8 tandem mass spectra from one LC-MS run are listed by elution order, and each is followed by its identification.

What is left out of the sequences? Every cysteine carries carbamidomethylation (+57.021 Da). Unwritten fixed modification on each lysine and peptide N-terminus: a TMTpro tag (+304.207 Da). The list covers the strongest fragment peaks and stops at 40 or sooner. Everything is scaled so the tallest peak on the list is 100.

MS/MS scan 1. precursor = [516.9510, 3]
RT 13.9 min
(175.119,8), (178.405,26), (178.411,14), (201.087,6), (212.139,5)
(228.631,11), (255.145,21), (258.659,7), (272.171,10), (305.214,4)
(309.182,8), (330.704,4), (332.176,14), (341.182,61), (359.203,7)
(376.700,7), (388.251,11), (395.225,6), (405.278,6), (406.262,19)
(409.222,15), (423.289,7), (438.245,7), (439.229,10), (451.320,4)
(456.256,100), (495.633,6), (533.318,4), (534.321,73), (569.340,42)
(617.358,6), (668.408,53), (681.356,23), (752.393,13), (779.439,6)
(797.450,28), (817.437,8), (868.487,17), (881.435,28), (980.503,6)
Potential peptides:
- TQM(ox)AEVLPSPR, probability 99%
Calculated monoisotopic mass: 1547.8302 Da
Precursor mass error: +0.6 ppm
Bond coverage: 10 of 10
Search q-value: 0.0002
Taxon: Homo sapiens
Fragment assignments: y1 at 175.12, int. AE at 201.09, y4++ at 228.63, y2-NH3 at 255.15, y2 at 272.17, tag ion at 305.21, y3 at 359.20, b1 at 406.26, y4-H2O at 438.25, y4-NH3 at 439.23, y4 at 456.26, b2 at 534.32, y5 at 569.34, b3-CH4SO at 617.36, y6 at 668.41, b3 at 681.36, b4 at 752.39, y7-H2O at 779.44, y7 at 797.45, b5-CH4SO at 817.44, y8 at 868.49, b5 at 881.44, b6 at 980.50

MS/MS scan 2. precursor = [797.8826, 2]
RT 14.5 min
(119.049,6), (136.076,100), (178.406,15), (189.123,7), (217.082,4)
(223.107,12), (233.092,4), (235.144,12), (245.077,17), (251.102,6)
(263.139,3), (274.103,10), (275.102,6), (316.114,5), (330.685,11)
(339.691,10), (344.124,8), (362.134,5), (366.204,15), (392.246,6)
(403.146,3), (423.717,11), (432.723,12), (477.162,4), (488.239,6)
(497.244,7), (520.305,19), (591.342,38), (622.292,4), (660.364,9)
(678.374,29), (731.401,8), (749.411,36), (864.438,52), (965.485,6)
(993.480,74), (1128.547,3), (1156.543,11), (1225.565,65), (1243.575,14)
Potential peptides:
- SQASADEYSYVA, probability 99%
Calculated monoisotopic mass: 1593.7483 Da
Precursor mass error: +1.5 ppm
Bond coverage: 10 of 11
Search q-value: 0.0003
Taxon: Homo sapiens
Fragment assignments: imm Y at 136.08, y2 at 189.12, int. DE-CO at 217.08, int. YS-CO at 223.11, int. YS-H2O at 233.09, int. YV-CO at 235.14, int. DE at 245.08, int. YS at 251.10, int. YV at 263.14, int. SAD at 274.10, int. ADE at 316.11, b1 at 392.25, int. SADE at 403.15, b2 at 520.31, b3 at 591.34, b4-H2O at 660.36, b4 at 678.37, b5-H2O at 731.40, b5 at 749.41, b6 at 864.44, a7 at 965.49, b7 at 993.48, a8 at 1128.55, b8 at 1156.54, b9-H2O at 1225.57, b9 at 1243.58

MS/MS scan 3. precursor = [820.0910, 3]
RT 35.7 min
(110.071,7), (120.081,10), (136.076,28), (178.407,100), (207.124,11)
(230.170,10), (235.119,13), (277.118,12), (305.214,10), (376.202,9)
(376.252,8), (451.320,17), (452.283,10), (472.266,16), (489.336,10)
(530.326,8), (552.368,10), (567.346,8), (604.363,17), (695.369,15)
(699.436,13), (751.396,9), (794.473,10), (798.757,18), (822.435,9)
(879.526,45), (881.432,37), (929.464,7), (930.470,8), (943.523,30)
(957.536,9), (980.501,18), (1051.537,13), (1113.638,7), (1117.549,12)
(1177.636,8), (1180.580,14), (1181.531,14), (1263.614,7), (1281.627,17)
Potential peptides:
- FQDADVAETPHPM(ox)FTK, probability 99%
Calculated monoisotopic mass: 2457.2495 Da
Precursor mass error: +0.7 ppm
Bond coverage: 11 of 15
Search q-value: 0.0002
Taxon: Homo sapiens
Fragment assignments: imm H at 110.07, imm F at 120.08, tag ion at 305.21, y1 at 451.32, b1 at 452.28, y5++ at 472.27, y2 at 552.37, b3 at 695.37, y3 at 699.44, precursor-CH4SO+++ at 798.76, y5-CH4SO at 879.53, b5 at 881.43, y5 at 943.52, b6 at 980.50, b7 at 1051.54, y7-CH4SO at 1113.64, y7 at 1177.64, b8 at 1180.58, b9-H2O at 1263.61, b9 at 1281.63

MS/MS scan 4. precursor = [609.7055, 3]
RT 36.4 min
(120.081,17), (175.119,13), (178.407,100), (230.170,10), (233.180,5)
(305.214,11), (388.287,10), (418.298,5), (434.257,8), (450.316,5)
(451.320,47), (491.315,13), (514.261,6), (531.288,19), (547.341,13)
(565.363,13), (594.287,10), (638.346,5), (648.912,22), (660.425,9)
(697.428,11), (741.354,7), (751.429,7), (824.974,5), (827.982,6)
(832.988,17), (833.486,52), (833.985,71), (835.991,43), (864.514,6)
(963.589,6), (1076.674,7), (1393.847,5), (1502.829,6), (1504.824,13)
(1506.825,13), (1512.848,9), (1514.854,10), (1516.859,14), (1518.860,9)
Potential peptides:
- EFGLLKPTSAR, probability 99%
Calculated monoisotopic mass: 1826.0911 Da
Precursor mass error: +1.9 ppm
Bond coverage: 6 of 10
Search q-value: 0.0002
Taxon: Homo sapiens
Fragment assignments: imm F at 120.08, y1 at 175.12, tag ion at 305.21, b1 at 434.26, y5-NH3 at 514.26, y5 at 531.29, b3 at 638.35, b6++ at 648.91, b4 at 751.43, b5 at 864.51, y6 at 963.59, y7 at 1076.67

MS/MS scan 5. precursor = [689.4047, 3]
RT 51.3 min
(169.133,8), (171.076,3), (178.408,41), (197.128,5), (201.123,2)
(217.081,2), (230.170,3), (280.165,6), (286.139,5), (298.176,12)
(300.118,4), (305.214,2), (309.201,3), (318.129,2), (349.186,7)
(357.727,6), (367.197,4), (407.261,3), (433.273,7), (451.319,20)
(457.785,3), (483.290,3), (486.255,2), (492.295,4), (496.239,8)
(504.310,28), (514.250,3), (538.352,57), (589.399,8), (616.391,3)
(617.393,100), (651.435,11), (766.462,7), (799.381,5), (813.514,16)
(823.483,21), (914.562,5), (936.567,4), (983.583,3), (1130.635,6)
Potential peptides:
- QAIPVTSELGDISK, probability 99%
Calculated monoisotopic mass: 2065.1916 Da
Precursor mass error: +0.3 ppm
Bond coverage: 11 of 13
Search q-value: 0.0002
Taxon: Homo sapiens
Fragment assignments: int. PV-CO at 169.13, int. PV at 197.13, int. VT at 201.12, int. SE at 217.08, int. PVT-H2O at 280.17, int. LGD at 286.14, int. PVT at 298.18, int. TSE-H2O at 300.12, tag ion at 305.21, int. TSE at 318.13, b1 at 433.27, y1 at 451.32, b2 at 504.31, int. PVTSE at 514.25, y2 at 538.35, a3 at 589.40, b3 at 617.39, y3 at 651.44, y4 at 766.46, b5 at 813.51, y5 at 823.48, b6 at 914.56, y6 at 936.57, b7-H2O at 983.58, b8 at 1130.64

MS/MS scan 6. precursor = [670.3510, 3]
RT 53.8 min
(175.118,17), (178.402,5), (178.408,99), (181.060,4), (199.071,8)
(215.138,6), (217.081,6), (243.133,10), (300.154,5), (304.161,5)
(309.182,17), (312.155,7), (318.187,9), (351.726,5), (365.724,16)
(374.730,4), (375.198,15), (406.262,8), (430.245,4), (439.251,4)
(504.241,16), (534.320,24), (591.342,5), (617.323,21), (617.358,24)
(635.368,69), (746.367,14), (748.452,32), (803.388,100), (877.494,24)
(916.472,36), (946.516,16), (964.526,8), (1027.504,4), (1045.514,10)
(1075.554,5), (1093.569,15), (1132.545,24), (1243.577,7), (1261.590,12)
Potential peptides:
- TQTLESELGELEAER, probability 99%
Calculated monoisotopic mass: 2008.0285 Da
Precursor mass error: +1.3 ppm
Bond coverage: 14 of 14
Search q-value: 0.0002
Taxon: Homo sapiens
Fragment assignments: y1 at 175.12, int. ES-H2O at 199.07, int. TL at 215.14, int. ES at 217.08, int. LE at 243.13, int. ELG at 300.15, y2 at 304.16, y3 at 375.20, b1 at 406.26, y4 at 504.24, b2 at 534.32, y5 at 617.32, b3-H2O at 617.36, b3 at 635.37, y6 at 746.37, b4 at 748.45, y7 at 803.39, b5 at 877.49, y8 at 916.47, b6-H2O at 946.52, b6 at 964.53, y9-H2O at 1027.50, y9 at 1045.51, b7-H2O at 1075.55, b7 at 1093.57, y10 at 1132.55, y11-H2O at 1243.58, y11 at 1261.59

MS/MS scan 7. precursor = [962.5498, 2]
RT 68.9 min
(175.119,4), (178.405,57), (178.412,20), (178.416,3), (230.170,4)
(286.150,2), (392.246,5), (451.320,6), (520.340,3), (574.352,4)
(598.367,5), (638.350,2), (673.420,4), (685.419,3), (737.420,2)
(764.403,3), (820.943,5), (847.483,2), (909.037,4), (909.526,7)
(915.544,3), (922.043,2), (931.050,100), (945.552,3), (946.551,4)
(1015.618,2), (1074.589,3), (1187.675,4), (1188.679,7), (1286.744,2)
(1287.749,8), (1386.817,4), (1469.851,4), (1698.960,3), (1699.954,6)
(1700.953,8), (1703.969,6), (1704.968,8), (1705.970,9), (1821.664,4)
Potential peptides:
- SM(ox)VVIEVFTPVVQR, probability 90%
Calculated monoisotopic mass: 1923.0824 Da
Precursor mass error: +1.4 ppm
Bond coverage: 7 of 13
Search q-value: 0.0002
Taxon: Homo sapiens
Fragment assignments: y1 at 175.12, y2-NH3 at 286.15, b1 at 392.25, b3-CH4SO at 574.35, y5 at 598.37, b3 at 638.35, b4-CH4SO at 673.42, b4 at 737.42, b6-CH4SO at 915.54, y8 at 945.55, y9 at 1074.59, y10 at 1187.68, y11 at 1286.74

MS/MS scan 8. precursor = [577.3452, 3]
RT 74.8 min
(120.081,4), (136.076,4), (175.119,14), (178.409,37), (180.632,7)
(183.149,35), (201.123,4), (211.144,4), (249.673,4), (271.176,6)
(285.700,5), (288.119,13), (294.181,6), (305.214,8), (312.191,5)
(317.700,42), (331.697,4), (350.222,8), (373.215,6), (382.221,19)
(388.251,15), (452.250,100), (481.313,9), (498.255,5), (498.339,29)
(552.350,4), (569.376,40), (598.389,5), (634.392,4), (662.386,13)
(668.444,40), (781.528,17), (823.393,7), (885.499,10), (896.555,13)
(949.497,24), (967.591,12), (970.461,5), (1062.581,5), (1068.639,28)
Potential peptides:
- M(ox)PITADLVAPILR, probability 99%
Calculated monoisotopic mass: 1729.0133 Da
Precursor mass error: +0.3 ppm
Bond coverage: 9 of 12
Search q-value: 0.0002
Taxon: Homo sapiens
Fragment assignments: y1 at 175.12, int. PI-CO at 183.15, int. PI at 211.14, y4++ at 249.67, y2-NH3 at 271.18, int. TAD at 288.12, int. PIT-H2O at 294.18, tag ion at 305.21, int. PIT at 312.19, b1 at 452.25, y4-NH3 at 481.31, int. PITAD at 498.26, y4 at 498.34, y5-NH3 at 552.35, y5 at 569.38, b3-CH4SO at 598.39, a3 at 634.39, b3 at 662.39, y6 at 668.44, y7 at 781.53, b6-CH4SO at 885.50, y8 at 896.56, b6 at 949.50, y9 at 967.59, b7 at 1062.58, y10 at 1068.64

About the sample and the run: Species sampled: Homo sapiens. Digestion was done with trypsin. Instrument: Orbitrap Fusion Lumos, HCD.